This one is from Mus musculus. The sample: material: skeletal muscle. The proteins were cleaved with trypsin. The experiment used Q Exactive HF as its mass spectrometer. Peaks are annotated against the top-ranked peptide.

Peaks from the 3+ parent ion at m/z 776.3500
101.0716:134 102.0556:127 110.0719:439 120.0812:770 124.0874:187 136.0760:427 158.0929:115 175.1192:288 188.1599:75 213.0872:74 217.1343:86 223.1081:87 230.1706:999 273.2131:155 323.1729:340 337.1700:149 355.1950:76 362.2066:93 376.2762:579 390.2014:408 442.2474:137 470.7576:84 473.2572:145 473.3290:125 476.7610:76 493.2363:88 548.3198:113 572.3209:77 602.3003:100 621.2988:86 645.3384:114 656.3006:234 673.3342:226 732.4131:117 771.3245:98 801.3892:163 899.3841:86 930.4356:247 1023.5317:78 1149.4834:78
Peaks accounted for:
175.1192,y1
493.2363,y5
656.3006,y6
771.3245,y7
899.3841,y8
1149.4834,y10
390.2014,b1
673.3342,b3
801.3892,b4
930.4356,b5
158.0929,y1-NH3
362.2066,a1
645.3384,a3
101.0716,imm Q
102.0556,imm E
120.0812,imm F
136.0760,imm Y
230.1706,whole tag
Plausible peptides:
1. (+229.16)-C(+57.02)PWQEFTSYQDYSSGSR (99%)
Molecular formula: C99[13C]4H144N25[15N]O34S; Calculated mass: 2326.0164 Da; Mass error: +5.1 ppm; Bond coverage: 10 of 16; Source protein: Myozenin-3 (Myoz3, Q8R4E4); Taxon: Mus musculus